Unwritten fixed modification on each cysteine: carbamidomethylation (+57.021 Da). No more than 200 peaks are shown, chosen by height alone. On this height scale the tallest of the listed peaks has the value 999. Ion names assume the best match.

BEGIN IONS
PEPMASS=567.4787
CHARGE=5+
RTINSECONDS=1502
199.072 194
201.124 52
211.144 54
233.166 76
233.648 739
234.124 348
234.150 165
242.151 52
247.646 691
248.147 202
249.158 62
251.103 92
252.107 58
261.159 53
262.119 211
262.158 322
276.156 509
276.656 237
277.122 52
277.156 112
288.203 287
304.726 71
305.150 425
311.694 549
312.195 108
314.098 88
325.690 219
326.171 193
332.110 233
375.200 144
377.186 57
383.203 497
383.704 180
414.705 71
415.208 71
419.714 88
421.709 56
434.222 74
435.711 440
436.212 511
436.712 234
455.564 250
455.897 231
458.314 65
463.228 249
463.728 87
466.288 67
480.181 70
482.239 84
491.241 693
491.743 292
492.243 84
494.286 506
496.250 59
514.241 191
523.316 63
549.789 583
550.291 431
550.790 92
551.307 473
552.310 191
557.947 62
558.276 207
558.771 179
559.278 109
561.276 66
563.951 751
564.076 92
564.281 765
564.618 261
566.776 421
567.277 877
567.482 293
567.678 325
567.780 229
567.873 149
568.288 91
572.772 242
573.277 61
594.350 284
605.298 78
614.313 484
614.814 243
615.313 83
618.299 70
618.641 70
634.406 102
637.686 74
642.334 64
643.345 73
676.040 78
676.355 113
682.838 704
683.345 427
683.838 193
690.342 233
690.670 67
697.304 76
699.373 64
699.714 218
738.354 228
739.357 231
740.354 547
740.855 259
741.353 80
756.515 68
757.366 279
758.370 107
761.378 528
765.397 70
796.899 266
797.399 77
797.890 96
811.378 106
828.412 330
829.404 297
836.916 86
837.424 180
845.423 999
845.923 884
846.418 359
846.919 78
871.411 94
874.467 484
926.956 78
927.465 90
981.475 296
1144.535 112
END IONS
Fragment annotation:
- internal PL, 211.144
- internal FI-CO, 233.166
- b4++, 247.646
- b4++ M+1, 248.147
- internal FI, 261.159
- b5++, 276.156
- b5++ M+1, 276.656
- b5++ M+2, 277.156
- internal DTD-H2O, 314.098
- b6++, 325.690
- internal PLD, 326.171
- internal DTD, 332.110
- b7++, 383.203
- b7++ M+1, 383.704
- y7++, 419.714
- y11+++, 455.564
- y11+++ M+1, 455.897
- internal PLDH, 463.228
- a4, 466.288
- b9-H2O++, 482.239
- b9++, 491.241
- b9++ M+1, 491.743
- b9++ M+2, 492.243
- b4, 494.286
- y9++, 549.789
- y9++ M+1, 550.291
- y9++ M+2, 550.790
- b5, 551.307
- b5 M+1, 552.310
- y14+++, 563.951
- precursor-NH3^5, 564.076
- y14+++ M+1, 564.281
- y14+++ M+2, 564.618
- precursor^5, 567.482
- precursor^5 M+1, 567.678
- precursor^5 M+2, 567.873
- b10++, 572.772
- b10++ M+1, 573.277
- y10-H2O++, 605.298
- y10++, 614.313
- y10++ M+1, 614.814
- y10++ M+2, 615.313
- y15+++, 618.299
- y11++, 682.838
- y11++ M+1, 683.345
- y17+++, 690.342
- y12++, 740.354
- y12++ M+1, 740.855
- y12++ M+2, 741.353
- b7, 765.397
- y13++, 796.899
- y13++ M+1, 797.399
- y14-NH3++, 836.916
- y14++, 845.423
- y14++ M+1, 845.923
- y14++ M+2, 846.418
- y14++ M+3, 846.919
- y15++, 926.956
- y15++ M+1, 927.465
- b9, 981.475
- b10, 1144.535
Peptide: VRTHGVDTDYPLDHEFITGGEYRR, probability 99%
Formula: C124H185N37O40 | Calculated monoisotopic mass: 2832.3580 Da | Share of listed intensity explained: 57% | Backbone bonds with an ion: 12 of 23 | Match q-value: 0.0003 | Measured neutral mass: 2832.357 Da

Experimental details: Proteins were subjected to digestion with trypsin. Spectra from Q Exactive, fragmentation method HCD.